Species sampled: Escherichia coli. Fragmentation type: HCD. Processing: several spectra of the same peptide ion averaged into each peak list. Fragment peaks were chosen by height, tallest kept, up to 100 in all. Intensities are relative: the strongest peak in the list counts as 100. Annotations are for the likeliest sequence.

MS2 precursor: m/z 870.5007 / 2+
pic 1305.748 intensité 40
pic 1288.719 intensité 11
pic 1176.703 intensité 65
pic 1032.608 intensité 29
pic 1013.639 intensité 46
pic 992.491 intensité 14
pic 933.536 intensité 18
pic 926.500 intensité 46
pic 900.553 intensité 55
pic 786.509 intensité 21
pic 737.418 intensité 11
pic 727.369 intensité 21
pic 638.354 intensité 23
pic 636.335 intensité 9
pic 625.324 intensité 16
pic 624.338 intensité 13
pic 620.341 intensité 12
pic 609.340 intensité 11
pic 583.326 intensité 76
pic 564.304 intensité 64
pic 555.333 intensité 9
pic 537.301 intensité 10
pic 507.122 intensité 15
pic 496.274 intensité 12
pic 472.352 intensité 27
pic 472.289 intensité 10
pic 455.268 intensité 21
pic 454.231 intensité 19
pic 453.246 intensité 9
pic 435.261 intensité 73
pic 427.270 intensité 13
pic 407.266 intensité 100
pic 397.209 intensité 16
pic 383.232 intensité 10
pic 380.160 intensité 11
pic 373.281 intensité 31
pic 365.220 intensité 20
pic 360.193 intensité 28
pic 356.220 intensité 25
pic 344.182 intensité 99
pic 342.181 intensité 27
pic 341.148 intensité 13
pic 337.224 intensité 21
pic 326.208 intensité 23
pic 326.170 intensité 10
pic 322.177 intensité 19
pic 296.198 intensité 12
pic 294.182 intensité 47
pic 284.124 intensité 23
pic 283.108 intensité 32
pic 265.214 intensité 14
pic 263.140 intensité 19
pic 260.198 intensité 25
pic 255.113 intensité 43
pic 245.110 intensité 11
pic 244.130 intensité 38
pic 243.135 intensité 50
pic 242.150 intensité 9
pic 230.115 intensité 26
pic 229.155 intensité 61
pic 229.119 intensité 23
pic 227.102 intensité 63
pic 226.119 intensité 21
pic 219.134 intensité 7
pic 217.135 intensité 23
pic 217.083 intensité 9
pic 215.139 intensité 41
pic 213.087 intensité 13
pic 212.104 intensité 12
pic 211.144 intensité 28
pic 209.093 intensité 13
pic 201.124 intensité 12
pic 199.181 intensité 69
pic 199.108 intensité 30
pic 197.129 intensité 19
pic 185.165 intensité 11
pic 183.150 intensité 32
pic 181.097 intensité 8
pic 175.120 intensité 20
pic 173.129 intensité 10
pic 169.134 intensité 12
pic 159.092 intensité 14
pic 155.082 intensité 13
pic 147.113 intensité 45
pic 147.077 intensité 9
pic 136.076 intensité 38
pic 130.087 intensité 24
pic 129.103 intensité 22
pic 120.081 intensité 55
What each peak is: 147.113 [y1 +K], 260.198 [y2 +L], 373.281 [y3 +L], 472.352 [y4 +V], 786.509 [y7 +SNI], 900.553 [y8 +N], 1013.639 [y9 +L], 1176.703 [y10 +Y], 1305.748 [y11 +E], 209.093 [b2 +E(-18.01)P], 322.177 [b3 +I], 435.261 [b4 +I], 564.304 [b5 +E], 727.369 [b6 +Y], 129.103 [y1-18], 130.087 [y1-17], 1288.719 [y11-17], 181.097 [a2], 294.182 [a3], 407.266 [a4], 356.220 [IIE internal], 136.076 [Imm-Y]
Best match: E(-18.01)PIIEYLNSNIVLLK
ID confidence: 0.99
PTMs: cyclisation to pyroglutamate on E1 | Chemical formula: C82H134N18O23 | Calculated mass: 1738.9869 Da | Matched intensity: 34% | Bond coverage: 11 of 14 | Species: Escherichia coli | Residues the ladder does not order: E1-P2, S9-I11